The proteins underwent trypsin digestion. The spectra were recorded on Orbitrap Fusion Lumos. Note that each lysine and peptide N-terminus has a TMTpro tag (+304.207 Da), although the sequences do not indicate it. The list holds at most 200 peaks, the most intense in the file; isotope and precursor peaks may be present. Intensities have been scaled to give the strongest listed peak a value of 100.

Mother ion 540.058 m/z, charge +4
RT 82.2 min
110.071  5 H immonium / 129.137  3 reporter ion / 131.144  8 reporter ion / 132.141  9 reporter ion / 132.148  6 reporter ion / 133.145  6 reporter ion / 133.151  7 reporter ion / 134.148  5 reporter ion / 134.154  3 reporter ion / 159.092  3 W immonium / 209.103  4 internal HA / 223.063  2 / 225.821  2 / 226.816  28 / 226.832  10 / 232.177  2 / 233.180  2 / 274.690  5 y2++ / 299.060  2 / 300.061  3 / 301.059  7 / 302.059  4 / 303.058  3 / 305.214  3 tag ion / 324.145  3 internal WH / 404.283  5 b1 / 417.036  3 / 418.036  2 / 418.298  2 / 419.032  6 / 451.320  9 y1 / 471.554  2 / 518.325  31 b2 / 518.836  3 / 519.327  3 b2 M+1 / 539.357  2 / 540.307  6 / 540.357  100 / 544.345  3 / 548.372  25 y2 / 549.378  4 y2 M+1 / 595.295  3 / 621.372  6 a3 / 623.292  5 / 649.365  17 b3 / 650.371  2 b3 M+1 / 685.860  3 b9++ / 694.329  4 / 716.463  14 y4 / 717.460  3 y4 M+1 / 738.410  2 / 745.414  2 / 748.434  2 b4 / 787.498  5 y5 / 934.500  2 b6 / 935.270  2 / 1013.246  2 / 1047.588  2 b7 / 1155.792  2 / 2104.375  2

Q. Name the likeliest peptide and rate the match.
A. VNMVADLWHAPAPK (confidence 99%)

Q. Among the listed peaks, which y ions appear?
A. y1, y2, y4 and y5.

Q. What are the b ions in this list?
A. b1, b2, b3, b4, b6, b7 and b9.

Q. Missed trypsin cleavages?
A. No missed cleavages.

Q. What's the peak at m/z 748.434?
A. That's b4 at m/z 748.434, in other words the first 4 residues (VNMV), charge 1+.